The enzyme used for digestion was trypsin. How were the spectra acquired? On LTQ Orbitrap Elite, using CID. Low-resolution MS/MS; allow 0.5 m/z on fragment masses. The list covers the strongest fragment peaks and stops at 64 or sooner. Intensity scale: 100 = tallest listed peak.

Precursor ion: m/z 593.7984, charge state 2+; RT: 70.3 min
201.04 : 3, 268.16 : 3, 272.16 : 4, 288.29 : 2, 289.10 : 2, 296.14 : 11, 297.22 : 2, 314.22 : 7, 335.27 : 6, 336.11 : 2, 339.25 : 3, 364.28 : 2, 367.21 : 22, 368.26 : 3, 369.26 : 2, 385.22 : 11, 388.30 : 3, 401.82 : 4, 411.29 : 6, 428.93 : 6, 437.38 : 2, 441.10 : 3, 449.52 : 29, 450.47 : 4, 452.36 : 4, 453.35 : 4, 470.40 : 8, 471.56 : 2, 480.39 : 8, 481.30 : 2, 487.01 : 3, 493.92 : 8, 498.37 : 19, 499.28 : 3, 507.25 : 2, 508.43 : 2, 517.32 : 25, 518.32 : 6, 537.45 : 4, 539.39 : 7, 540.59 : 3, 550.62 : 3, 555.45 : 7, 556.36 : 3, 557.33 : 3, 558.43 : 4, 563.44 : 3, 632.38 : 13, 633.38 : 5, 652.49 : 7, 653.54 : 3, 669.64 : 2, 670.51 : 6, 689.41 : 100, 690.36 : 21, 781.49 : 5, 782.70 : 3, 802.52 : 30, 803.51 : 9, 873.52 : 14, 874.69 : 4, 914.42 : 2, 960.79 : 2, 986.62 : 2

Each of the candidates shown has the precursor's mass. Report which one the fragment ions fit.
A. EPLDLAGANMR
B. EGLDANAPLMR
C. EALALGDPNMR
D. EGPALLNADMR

The answer is EALALGDPNMR, option C.

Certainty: 99%
Peak assignments:
  288.29 y2-H2O
  296.14 b3-H2O
  314.22 b3
  367.21 b4-H2O
  368.26 b4-H2O isotope
  385.22 b4
  401.82 y7^2+
  470.40 a5
  480.39 b5-H2O
  481.30 b5-H2O isotope
  493.92 y9^2+
  498.37 b5
  517.32 y4
  518.32 y4 isotope
  537.45 b6-H2O
  555.45 b6
  556.36 b6 isotope
  632.38 y5
  633.38 y5 isotope
  652.49 b7-H2O
  653.54 b7-H2O isotope
  670.51 b7
  689.41 y6
  690.36 y6 isotope
  802.52 y7
  803.51 y7 isotope
  873.52 y8
  874.69 y8 isotope
  986.62 y9